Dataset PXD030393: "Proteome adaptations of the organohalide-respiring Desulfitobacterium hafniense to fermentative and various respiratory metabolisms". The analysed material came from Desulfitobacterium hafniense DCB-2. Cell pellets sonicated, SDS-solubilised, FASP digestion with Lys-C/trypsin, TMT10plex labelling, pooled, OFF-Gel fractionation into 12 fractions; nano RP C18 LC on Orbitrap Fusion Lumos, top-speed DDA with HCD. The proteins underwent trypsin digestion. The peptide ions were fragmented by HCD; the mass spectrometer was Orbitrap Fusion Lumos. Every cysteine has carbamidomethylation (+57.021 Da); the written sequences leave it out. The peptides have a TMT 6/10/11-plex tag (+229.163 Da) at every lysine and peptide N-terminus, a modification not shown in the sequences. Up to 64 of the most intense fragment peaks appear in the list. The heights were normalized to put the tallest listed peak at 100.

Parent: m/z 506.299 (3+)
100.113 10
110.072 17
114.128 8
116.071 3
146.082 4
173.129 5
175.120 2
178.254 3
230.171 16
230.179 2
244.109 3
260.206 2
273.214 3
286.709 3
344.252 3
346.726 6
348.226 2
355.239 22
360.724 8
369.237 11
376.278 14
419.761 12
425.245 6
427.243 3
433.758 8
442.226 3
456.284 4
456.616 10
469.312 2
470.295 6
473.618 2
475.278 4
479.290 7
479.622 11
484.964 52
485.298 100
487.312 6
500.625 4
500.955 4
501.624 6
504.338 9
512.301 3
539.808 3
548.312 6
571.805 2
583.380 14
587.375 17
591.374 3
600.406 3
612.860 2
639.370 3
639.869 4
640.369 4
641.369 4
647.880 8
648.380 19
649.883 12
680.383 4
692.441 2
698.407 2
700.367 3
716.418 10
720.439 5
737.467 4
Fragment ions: 376.278 is y1 +K, 504.338 is y2 +Q, 600.406 is b3 +RTI, 737.467 is b4 +H, 369.237 is b4²⁺, 433.758 is b5²⁺ +E, 587.375 is y3-CH4SO, 716.418 is y4-CH4SO, 469.312 is b2-H2O, 470.295 is b2-NH3, 583.380 is b3-NH3, 720.439 is b4-NH3, 360.724 is b4-NH3²⁺, 425.245 is b5-NH3²⁺, 484.964 is precursor-CH4SO³⁺, 500.625 is precursor-NH3³⁺, 110.072 is imm H, 230.171 is intact tag, 500.955 is precursor-NH3³⁺ iso1
Matches:
1) RTIHEM[Oxidation]QK, near certain
Modifications: oxidation on M6
Monoisotopic mass: 1515.8597 Da
Intensity explained: 39%
Cleavages seen: 5 of 7
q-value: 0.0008
Protein's organism: Desulfitobacterium hafniense